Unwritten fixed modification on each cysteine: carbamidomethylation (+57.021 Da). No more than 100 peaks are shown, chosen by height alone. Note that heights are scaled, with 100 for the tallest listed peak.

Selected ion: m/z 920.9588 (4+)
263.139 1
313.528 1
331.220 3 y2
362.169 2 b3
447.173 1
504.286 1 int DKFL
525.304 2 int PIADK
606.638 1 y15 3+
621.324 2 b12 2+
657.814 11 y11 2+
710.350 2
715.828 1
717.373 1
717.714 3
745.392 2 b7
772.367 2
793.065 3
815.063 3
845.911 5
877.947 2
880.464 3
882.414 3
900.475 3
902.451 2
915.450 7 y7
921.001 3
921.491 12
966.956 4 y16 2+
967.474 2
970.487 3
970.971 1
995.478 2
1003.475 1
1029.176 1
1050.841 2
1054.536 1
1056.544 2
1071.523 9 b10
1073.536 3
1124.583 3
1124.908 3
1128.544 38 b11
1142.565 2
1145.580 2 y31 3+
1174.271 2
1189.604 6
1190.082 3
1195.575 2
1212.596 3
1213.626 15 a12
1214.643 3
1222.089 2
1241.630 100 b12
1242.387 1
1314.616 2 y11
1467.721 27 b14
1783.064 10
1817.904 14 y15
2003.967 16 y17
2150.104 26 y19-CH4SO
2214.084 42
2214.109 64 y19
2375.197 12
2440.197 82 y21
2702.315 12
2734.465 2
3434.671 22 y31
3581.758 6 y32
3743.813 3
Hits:
* VFDGLGRPNDGLPEPIADKFLDVNGEPM[Oxidation]NPERR, probability 0.90
Modifications: oxidation on M28; Calculated monoisotopic mass: 3679.8053 Da; Precursor mass error: +0.2 ppm; Cleavages seen: 14 of 32; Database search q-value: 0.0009; From protein: A-type ATP synthase subunit B (atpB, A0A060HSU8); Protein positions: 94-126; Species: Nitrososphaera viennensis; Neutral mass: 3679.806 Da; Stretches of unproven order: G4-R7, P8-D10, P13-E14, P15-I16, K19-D22, V23-E26, P27-E31

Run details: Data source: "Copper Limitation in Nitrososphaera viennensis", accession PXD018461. The sample derives from Nitrososphaera viennensis EN76. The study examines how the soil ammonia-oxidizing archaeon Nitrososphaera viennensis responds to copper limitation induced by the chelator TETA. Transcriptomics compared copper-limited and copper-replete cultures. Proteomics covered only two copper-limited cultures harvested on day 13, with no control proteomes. Recorded for this sample: strain: EN76; material: cells; treatment: copper limitation (TETA chelator); time: 13 days; extract: TRIzol protein extract. The sample was digested using trypsin. Acquisition was done on Q Exactive Plus. Multiply charged fragments may be listed at their singly charged m/z, since the data were charge-deconvoluted.